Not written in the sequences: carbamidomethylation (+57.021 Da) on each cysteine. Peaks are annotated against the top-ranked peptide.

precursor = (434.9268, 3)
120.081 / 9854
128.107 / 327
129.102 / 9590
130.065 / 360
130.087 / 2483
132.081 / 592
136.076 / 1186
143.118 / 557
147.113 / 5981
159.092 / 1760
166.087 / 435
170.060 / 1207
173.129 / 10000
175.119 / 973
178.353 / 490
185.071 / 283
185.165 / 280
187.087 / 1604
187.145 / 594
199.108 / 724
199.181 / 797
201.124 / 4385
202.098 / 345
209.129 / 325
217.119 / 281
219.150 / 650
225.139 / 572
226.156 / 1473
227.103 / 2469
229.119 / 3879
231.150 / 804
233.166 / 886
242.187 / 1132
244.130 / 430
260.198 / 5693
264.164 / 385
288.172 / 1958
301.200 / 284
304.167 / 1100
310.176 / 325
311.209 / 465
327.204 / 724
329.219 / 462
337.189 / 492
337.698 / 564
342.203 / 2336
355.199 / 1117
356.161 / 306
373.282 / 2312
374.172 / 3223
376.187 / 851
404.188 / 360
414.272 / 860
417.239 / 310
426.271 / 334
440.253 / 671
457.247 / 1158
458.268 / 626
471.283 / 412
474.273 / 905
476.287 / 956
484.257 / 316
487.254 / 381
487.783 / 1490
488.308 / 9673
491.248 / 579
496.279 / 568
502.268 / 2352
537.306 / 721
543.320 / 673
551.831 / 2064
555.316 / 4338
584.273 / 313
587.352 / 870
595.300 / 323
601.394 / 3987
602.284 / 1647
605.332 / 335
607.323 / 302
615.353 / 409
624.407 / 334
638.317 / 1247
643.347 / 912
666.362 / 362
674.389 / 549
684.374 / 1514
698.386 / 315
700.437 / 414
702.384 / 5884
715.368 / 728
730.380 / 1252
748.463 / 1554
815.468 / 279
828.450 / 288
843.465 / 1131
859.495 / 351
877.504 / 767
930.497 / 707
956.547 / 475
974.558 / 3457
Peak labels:
mz,ion
173.129,a2
120.081,immonium F
488.308,y4
129.102,y1-H2O
147.113,y1
702.384,b6
260.198,y2
201.124,b2
555.316,b5
601.394,y5
229.119,internal ID
974.558,y8
374.172,internal PEF
130.087,y1-NH3
227.103,internal PE
502.268,internal KPEF
342.203,internal IDI
373.282,y3
551.831,y9++
602.284,internal PEFID
748.463,y6
684.374,b6-H2O
487.783,y8++
226.156,internal KP
242.187,y2-H2O
355.199,internal KPE
376.187,internal FID
877.504,y7
715.368,internal PEFIDI
199.108,internal PE-CO
537.306,b5-H2O
930.497,b8
543.320,y9-NH3++
187.145,y3++
674.389,a6
337.189,internal KPE-H2O
956.547,y8-H2O
311.209,b3-H2O
329.219,b3
471.283,y4-NH3
487.254,internal PEFI
859.495,y7-H2O
426.271,b4
356.161,internal PEF-H2O
301.200,y5++
815.468,b7
Proposed peptides:
1. SLKPEFIDIIK: 99%
Elemental formula: C62H103N13O17
Precursor error: -0.7 ppm
Share of listed intensity explained: 76%
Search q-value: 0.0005
Taxon: Arabidopsis thaliana
Precursor neutral mass: 1301.759 Da
Cleavage: one end was not made by the enzyme
Residues the ladder does not order: S1-L2

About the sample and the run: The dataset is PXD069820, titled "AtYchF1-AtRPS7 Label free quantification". The sample was sourced from Arabidopsis thaliana. Experimental condition: material: whole seedlings; time: 11 days old. The proteins had been digested by trypsin. Instrument and fragmentation method: Orbitrap Fusion Lumos, HCD.